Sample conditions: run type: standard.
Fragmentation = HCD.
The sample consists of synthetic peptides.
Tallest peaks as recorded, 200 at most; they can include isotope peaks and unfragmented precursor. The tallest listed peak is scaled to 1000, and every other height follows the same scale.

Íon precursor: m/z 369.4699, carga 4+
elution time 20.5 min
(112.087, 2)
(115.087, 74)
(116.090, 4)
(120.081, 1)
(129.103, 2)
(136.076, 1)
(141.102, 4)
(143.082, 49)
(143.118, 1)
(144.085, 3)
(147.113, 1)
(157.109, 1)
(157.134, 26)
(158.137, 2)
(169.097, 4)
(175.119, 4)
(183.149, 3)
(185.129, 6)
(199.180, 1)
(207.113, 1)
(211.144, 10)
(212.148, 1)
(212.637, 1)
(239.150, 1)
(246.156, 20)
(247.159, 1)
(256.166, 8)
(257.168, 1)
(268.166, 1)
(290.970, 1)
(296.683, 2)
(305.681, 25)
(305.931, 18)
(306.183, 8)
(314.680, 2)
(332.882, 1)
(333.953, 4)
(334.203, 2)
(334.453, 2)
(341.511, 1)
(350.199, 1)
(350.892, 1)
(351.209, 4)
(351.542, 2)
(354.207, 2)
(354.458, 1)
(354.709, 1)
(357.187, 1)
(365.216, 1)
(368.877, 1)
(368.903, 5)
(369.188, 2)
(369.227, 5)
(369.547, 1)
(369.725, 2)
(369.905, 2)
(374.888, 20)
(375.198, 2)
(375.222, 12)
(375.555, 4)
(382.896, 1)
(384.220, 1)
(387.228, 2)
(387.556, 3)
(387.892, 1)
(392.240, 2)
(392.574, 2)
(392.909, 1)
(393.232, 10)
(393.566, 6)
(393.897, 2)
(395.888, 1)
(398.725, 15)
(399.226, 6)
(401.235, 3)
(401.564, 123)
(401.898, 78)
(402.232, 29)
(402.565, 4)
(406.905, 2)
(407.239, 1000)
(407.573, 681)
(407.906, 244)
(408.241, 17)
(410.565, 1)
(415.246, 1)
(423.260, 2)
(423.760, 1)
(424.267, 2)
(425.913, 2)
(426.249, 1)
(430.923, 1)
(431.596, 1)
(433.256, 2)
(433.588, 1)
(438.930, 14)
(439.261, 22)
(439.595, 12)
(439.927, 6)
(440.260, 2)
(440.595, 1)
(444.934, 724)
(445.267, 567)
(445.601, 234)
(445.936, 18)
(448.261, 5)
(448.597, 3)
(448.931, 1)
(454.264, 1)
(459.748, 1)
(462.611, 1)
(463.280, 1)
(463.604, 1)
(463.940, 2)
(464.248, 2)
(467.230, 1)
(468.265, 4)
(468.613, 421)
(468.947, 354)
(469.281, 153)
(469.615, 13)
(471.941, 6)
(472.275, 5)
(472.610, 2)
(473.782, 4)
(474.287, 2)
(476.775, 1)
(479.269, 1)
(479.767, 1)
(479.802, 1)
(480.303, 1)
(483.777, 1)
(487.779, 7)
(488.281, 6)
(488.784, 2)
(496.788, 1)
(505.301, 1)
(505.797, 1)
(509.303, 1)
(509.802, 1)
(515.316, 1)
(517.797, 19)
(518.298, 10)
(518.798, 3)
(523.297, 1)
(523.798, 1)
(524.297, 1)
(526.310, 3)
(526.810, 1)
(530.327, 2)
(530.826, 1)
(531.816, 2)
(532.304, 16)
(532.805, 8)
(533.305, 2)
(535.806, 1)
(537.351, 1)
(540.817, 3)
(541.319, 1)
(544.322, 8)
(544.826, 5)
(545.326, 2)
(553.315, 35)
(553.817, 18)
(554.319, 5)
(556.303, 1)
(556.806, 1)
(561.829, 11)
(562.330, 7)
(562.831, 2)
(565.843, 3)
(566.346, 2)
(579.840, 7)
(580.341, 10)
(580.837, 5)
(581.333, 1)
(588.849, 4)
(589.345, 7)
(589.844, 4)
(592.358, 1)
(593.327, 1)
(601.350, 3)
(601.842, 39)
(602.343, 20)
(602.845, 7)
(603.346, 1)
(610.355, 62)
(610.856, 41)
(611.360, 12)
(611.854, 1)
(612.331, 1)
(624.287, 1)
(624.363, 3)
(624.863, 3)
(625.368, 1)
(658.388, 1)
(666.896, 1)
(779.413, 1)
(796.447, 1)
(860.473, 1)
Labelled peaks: y1 +R = 175.119, y2 +A = 246.156, y3 +E = 375.198, y5++ +PR = 314.680, y6++ +A = 350.199, y7 +P = 796.447, y7++ = 398.725, y8++ +R = 476.775, y9++ +V = 526.310, y9+++ = 351.209, y10++ +A = 561.829, y10+++ = 374.888, y11++ +P = 610.355, y11+++ = 407.239, y11++++ = 305.681, y12++ +L = 666.896, y12+++ = 444.934, y12++++ = 333.953, y13+++ +A = 468.613, b2 +AA = 143.082, b3 +L = 256.166, y1-H2O = 157.109, y3-H2O = 357.187, y7-NH3 = 779.413, y8-NH3++ = 468.265, y9-NH3++ = 517.797, y10-NH3++ = 553.315, y11-H2O++ = 601.350, y11-NH3++ = 601.842, y12-NH3++ = 658.388, a2 = 115.087, precursor-NH3++++ = 365.216, internal-PA-CO = 141.102, internal-AL-CO = 157.134, internal-PA = 169.097, internal-LP-CO = 183.149, internal-AL = 185.129, internal-LP = 211.144, internal-PAV = 268.166, internal-PAVR = 424.267, internal-PAVRPA = 592.358, R-NH3 immonium = 112.087, a2 iso1 = 116.090, b2 iso1 = 144.085, internal-AL-CO iso1 = 158.137, internal-LP iso1 = 212.148, y2 iso1 = 247.159, b3 iso1 = 257.168, y11++++ iso1 = 305.931, y11++++ iso2 = 306.183, y12++++ iso1 = 334.203, y12++++ iso2 = 334.453, y9+++ iso1 = 351.542, y10+++ iso1 = 375.222, y10+++ iso2 = 375.555, y7++ iso1 = 399.226, y11+++ iso1 = 407.573, y11+++ iso2 = 407.906, y11+++ iso3 = 408.241, y12+++ iso1 = 445.267, y12+++ iso2 = 445.601, y12+++ iso3 = 445.936, y13+++ iso1 = 468.947, y13+++ iso2 = 469.281, y13+++ iso3 = 469.615, y9-NH3++ iso1 = 518.298, y9-NH3++ iso2 = 518.798, y9++ iso1 = 526.810, y10-NH3++ iso1 = 553.817, y10-NH3++ iso2 = 554.319, y10++ iso1 = 562.330, y10++ iso2 = 562.831, y11-NH3++ iso1 = 602.343, y11-NH3++ iso2 = 602.845, y11-NH3++ iso3 = 603.346, y11++ iso1 = 610.856, y11++ iso2 = 611.360
Possible sequences:
* AALPAVRPAPREAR 90%
Modifications: none; Formula: C64H111N23O17; Calculated mass: 1473.8528 Da; Intensity explained: 90%; Backbone bonds with an ion: 12 of 13; Precursor neutral mass: 1473.850 Da; Residues whose order the peaks leave open: P10-R11